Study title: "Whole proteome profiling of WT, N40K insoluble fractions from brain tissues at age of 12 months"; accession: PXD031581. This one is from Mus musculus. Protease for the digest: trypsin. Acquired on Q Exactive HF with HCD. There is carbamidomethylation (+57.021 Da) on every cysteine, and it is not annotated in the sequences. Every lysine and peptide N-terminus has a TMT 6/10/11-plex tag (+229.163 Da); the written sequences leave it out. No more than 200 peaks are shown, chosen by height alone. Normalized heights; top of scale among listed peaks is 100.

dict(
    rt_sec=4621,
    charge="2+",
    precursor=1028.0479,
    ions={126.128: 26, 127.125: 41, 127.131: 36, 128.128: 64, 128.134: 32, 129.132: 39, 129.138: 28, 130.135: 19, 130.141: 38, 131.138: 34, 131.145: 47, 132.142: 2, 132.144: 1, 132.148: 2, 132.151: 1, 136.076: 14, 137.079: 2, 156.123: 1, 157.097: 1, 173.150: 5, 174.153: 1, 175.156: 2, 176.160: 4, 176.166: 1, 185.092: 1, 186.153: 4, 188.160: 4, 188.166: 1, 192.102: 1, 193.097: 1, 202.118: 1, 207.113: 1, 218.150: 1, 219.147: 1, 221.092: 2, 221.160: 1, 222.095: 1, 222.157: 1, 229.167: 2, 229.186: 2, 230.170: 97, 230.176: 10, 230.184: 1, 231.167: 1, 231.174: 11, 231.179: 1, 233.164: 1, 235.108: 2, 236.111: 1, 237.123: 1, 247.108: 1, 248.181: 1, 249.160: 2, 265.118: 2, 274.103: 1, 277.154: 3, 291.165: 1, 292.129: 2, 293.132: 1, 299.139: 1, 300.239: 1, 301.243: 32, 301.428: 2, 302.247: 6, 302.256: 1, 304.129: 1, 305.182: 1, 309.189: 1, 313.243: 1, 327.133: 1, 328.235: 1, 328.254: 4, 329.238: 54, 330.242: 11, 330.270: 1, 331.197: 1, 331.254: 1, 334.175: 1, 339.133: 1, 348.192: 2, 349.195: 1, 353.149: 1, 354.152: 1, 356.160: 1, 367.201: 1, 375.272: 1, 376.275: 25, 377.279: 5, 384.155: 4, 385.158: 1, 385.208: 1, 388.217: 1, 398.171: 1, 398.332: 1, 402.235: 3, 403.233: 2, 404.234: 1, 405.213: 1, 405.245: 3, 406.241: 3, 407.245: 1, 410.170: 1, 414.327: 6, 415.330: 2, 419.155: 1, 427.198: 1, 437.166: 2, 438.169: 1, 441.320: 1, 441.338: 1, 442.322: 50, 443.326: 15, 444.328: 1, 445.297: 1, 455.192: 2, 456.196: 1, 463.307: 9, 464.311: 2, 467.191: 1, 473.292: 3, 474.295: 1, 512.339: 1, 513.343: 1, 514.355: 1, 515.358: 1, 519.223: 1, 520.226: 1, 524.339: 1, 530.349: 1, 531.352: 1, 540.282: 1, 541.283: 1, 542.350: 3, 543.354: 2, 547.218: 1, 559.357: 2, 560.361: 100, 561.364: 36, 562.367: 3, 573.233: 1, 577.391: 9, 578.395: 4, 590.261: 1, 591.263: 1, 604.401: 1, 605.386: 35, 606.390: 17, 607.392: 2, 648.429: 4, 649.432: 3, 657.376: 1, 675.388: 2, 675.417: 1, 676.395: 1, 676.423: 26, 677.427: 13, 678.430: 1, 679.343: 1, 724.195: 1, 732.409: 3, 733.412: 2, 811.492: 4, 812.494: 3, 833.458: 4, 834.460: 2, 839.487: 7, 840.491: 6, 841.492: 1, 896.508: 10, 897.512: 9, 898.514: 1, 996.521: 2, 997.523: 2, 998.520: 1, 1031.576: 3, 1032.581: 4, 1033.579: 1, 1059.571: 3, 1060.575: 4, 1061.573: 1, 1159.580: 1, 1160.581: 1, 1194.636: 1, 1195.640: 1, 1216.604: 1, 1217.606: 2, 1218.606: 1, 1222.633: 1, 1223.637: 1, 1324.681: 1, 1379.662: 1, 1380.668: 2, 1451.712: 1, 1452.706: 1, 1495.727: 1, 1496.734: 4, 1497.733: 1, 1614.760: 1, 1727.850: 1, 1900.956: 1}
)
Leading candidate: VLYAYGYYTGDPSK (almost certain, 99%)
Modified residues: only the fixed ones
Formula: C92[13C]8H145N17[15N]2O27
Precursor error: +2.2 ppm
Intensity explained: 90%
Backbone bonds with an ion: 13 of 13
Taxon: Mus musculus
Residues the ladder does not order: none
Labelled peaks:
126.128: reporter
127.125: reporter
127.131: reporter
128.128: reporter
128.134: reporter
129.132: reporter
129.138: reporter
130.135: reporter
130.141: reporter
131.138: reporter
131.145: reporter
132.142: reporter iso1
132.148: reporter iso1
136.076: immonium Y
137.079: immonium Y iso1
157.097: internal PS-CO
185.092: internal PS
193.097: internal YG-CO
207.113: internal YA-CO
221.092: internal YG
222.095: internal YG iso1
230.170: cleaved tag
235.108: internal YA
236.111: internal YA iso1
237.123: internal YT-CO
247.108: internal YT-H2O
249.160: internal LY-CO
265.118: internal YT
274.103: internal TGD
277.154: internal LY
292.129: internal AYG
293.132: internal AYG iso1
299.139: internal YY-CO
301.243: a1
302.247: a1 iso1
327.133: internal YY
329.238: b1
330.242: b1 iso1
348.192: internal LYA
349.195: internal LYA iso1
376.275: y1
377.279: y1 iso1
384.155: internal YGY
385.158: internal YGY iso1
398.171: internal YAY
414.327: a2
415.330: a2 iso1
437.166: internal YTGD
438.169: internal YTGD iso1
442.322: b2
443.326: b2 iso1
444.328: b2 iso2
445.297: y2-H2O
455.192: internal YAYG
456.196: internal YAYG iso1
463.307: y2
464.311: y2 iso1
542.350: y3-H2O
543.354: y3-H2O iso1
547.218: internal YGYY
560.361: y3
561.364: y3 iso1
562.367: y3 iso2
577.391: a3
578.395: a3 iso1
605.386: b3
606.390: b3 iso1
607.392: b3 iso2
648.429: a4
649.432: a4 iso1
657.376: y4-H2O
675.388: y4
676.395: y4 iso1
676.423: b4
677.427: b4 iso1
678.430: b4 iso2
732.409: y5
733.412: y5 iso1
811.492: a5
812.494: a5 iso1
833.458: y6
834.460: y6 iso1
839.487: b5
840.491: b5 iso1
841.492: b5 iso2
896.508: b6
897.512: b6 iso1
898.514: b6 iso2
996.521: y7
997.523: y7 iso1
998.520: y7 iso2
1031.576: a7
1059.571: b7
1159.580: y8
1160.581: y8 iso1
1194.636: a8
1216.604: y9
1217.606: y9 iso1
1218.606: y9 iso2
1222.633: b8
1223.637: b8 iso1
1379.662: y10
1495.727: b11